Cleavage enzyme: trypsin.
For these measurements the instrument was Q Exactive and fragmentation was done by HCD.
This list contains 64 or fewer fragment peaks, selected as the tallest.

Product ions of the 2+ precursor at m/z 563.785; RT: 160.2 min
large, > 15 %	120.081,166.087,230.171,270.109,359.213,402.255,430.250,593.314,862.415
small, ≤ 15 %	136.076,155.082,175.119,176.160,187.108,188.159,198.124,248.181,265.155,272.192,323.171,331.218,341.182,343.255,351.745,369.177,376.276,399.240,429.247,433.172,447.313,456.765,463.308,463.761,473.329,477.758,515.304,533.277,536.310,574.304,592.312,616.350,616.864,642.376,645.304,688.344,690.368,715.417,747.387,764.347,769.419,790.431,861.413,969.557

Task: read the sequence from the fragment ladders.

The precursor has m/z 563.785 and charge 2+, which gives a neutral mass of 1125.555 Da.

Take a proton (1.007) as the start and read the b series from the N-terminus:
b1 359.213: +358.206 = E with the terminal +229.16
b2 430.250: +71.037 = A
b3 593.314: +163.064 = Y
b4 690.368: +97.054 = P
b5 747.387: +57.019 = G
b6 862.415: +115.028 = D
Going from the last b ion to the whole peptide (MH+ minus water): 246.14 = a mass that would fit F + V

Combined: [TMT6plex]-EAYPGD[gap 246.14]. These steps give only the mass of each gap.

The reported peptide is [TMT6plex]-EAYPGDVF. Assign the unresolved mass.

- VF: calculated 246.137, observed 246.14
Whole peptide: calculated 1125.555 Da, measured 1125.555.

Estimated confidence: 99%
Assignments: b3 = 593.314, b2 = 430.250, b6 = 862.415, int. PGD = 270.109, immonium F = 120.081, b1 = 359.213, whole tag = 230.171, a2 = 402.255, y1 = 166.087, immonium Y = 136.076, a1 = 331.218, b5 = 747.387, int. PG = 155.082, y2 = 265.155, int. PGDV = 369.177, int. YPGD = 433.172, b4 = 690.368